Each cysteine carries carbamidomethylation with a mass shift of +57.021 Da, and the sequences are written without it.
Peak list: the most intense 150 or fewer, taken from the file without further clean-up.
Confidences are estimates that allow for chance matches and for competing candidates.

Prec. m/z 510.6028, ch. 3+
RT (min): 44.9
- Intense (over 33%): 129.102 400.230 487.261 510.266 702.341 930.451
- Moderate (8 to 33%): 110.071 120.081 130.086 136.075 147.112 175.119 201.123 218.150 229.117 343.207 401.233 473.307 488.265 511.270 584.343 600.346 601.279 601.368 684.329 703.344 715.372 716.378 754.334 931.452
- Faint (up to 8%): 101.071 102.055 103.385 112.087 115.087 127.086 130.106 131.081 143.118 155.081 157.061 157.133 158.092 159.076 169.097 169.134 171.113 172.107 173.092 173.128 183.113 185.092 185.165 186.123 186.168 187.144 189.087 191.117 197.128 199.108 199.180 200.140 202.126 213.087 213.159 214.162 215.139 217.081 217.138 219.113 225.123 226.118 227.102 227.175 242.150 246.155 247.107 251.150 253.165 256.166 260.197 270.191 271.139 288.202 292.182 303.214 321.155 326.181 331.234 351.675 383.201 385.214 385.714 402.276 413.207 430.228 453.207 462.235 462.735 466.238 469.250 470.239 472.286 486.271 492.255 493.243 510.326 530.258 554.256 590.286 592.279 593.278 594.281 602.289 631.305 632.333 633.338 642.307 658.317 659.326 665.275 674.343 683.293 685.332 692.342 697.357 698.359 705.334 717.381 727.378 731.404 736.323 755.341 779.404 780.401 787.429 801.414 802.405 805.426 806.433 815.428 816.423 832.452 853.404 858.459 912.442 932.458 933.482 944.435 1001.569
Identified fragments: 175.12 is y1+ +R | 246.16 is y2+ +A | 343.21 is y3+ +P | 172.11 is y3++ | 400.23 is y4+ +G | 487.26 is y5+ +S | 600.35 is y6+ +L | 715.37 is y7+ +D | 270.19 is b2+ +LR | 486.27 is b4+ +DT | 702.34 is b6+ +DT | 351.68 is b6++ | 815.43 is b7+ +L | 930.45 is b8+ +D | 158.09 is y1-NH3+ | 326.18 is y3-NH3+ | 383.20 is y4-NH3+ | 469.25 is y5-H2O+ | 470.24 is y5-NH3+ | 697.36 is y7-H2O+ | 253.17 is b2-NH3+ | 127.09 is b2-NH3++ | 684.33 is b6-H2O+ | 912.44 is b8-H2O+ | 674.34 is a6+ | 787.43 is a7+ | 155.08 is int(GP) | 169.10 is int(PA) | 173.13 is int(LS-CO) | 183.11 is int(LS-H2O) | 187.14 is int(TL-CO) | 189.09 is int(DT-CO) | 197.13 is int(TL-H2O) | 201.12 is int(LS) | 215.14 is int(TL) | 217.08 is int(DT) | 226.12 is int(GPA) | 229.12 is int(LD) | 112.09 is immonium R-NH3 | 202.13 is int(LS) M+1 | 401.23 is y4+ M+1 | 488.27 is y5+ M+1 | 685.33 is b6-H2O+ M+1 | 698.36 is y7-H2O+ M+1 | 703.34 is b6+ M+1 | 716.38 is y7+ M+1 | 717.38 is y7+ M+2 | 931.45 is b8+ M+1 | 932.46 is b8+ M+2
Leading candidate: LRDTDTLDLSGPAR 0.99
Elemental formula: C63H108N20O24; Error: +1.3 ppm; Intensity explained: 47%; Backbone bonds with an ion: 10 of 13; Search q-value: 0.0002; Source protein: Pre-mRNA-splicing factor ATP-dependent RNA helicase DHX16 (DHX16, O60231); Organism: Homo sapiens; Precursor neutral mass: 1528.787 Da; Residues whose order the peaks leave open: L1-R2, D3-T4, D5-T6

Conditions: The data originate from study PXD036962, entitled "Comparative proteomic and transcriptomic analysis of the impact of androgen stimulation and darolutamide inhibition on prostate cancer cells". Sample species: Homo sapiens. Proteins were subjected to digestion with trypsin. Measured on Q Exactive Plus (HCD).